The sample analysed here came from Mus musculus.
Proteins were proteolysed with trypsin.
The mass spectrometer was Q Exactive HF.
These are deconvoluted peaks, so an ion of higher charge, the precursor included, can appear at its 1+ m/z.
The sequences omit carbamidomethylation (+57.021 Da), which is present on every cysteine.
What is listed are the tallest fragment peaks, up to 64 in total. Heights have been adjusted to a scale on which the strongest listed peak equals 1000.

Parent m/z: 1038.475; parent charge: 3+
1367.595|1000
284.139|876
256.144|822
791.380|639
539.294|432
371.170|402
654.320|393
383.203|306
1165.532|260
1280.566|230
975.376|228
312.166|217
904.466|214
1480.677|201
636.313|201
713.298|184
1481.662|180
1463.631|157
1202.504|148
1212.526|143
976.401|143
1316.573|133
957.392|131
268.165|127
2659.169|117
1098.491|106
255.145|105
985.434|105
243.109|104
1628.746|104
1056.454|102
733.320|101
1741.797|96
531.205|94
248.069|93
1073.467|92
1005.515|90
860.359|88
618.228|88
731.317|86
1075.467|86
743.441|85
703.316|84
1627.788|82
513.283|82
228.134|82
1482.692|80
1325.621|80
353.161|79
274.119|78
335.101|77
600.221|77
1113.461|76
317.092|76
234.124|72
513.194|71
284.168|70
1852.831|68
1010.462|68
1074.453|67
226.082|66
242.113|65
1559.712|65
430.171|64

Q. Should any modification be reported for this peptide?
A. Negative.

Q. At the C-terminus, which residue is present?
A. H = histidine.

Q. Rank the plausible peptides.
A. GLPWSCSIEDVQNFLSDCTIHDGVAGVH - near certain

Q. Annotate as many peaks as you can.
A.
228.134 internal VQ
243.109 internal QN
248.069 internal SC
255.145 y2
256.144 internal PW-CO
268.165 b3
274.119 internal WS
284.139 internal PW
312.166 y3
317.092 internal SCS-H2O
335.101 internal SCS
353.161 internal PWS-H2O
371.170 internal PWS
383.203 y4
531.205 internal PWSC
539.294 y6
636.313 y7-H2O
654.320 y7
731.317 internal PWSCSI
791.380 y8
904.466 y9
1005.515 y10
1098.491 y20-NH3++
1165.532 y11
1280.566 y12
1316.573 b23++
1367.595 y13
1463.631 y26-NH3++
1480.677 y14
1741.797 y16
1852.831 y17-NH3

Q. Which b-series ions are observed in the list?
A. b3 and b23.